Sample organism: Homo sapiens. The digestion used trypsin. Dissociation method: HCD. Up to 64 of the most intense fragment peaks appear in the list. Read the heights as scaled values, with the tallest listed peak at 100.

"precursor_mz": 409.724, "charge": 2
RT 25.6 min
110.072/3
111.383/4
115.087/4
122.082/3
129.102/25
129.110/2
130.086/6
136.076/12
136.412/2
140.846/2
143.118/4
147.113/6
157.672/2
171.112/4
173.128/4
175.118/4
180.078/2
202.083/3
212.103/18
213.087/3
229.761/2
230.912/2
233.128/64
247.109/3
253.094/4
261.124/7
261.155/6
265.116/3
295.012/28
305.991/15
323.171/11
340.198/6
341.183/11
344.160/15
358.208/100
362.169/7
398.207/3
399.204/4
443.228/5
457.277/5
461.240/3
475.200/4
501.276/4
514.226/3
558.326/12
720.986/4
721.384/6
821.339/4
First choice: PYTVPNK
Posterior probability: 99%
Close rivals: none close
Elemental formula: C38H59N9O11 | Theoretical neutral mass: 817.4334 Da | Intensity explained: 70% | Cleavages seen: 6 of 6 | Protein: Proteasome subunit beta type-7 (PSMB7, Q99436) | Observed mass: 817.433 Da | Order not shown by the fragments: none
Matched peaks:
110.072/3 (?)
111.383/4 (?)
115.087/4 (?)
122.082/3 (?)
129.102/25 (y1-18)
129.110/2 (?)
130.086/6 (y1-17)
136.076/12 (Y immonium)
136.412/2 (?)
140.846/2 (?)
143.118/4 (?)
147.113/6 (y1)
157.672/2 (?)
171.112/4 (?)
173.128/4 (?)
175.118/4 (?)
180.078/2 (?)
202.083/3 (?)
212.103/18 (internal-PN)
213.087/3 (?)
229.761/2 (?)
230.912/2 (?)
233.128/64 (a2)
247.109/3 (internal-YT-18)
253.094/4 (?)
261.124/7 (b2)
261.155/6 (y2)
265.116/3 (internal-YT)
295.012/28 (?)
305.991/15 (?)
323.171/11 (?)
340.198/6 (y3-18)
341.183/11 (y3-17)
344.160/15 (b3-18)
358.208/100 (y3)
362.169/7 (b3)
398.207/3 (?)
399.204/4 (?)
443.228/5 (b4-18)
457.277/5 (y4)
461.240/3 (b4)
475.200/4 (?)
501.276/4 (?)
514.226/3 (?)
558.326/12 (y5)
720.986/4 (?)
721.384/6 (y6)
821.339/4 (?)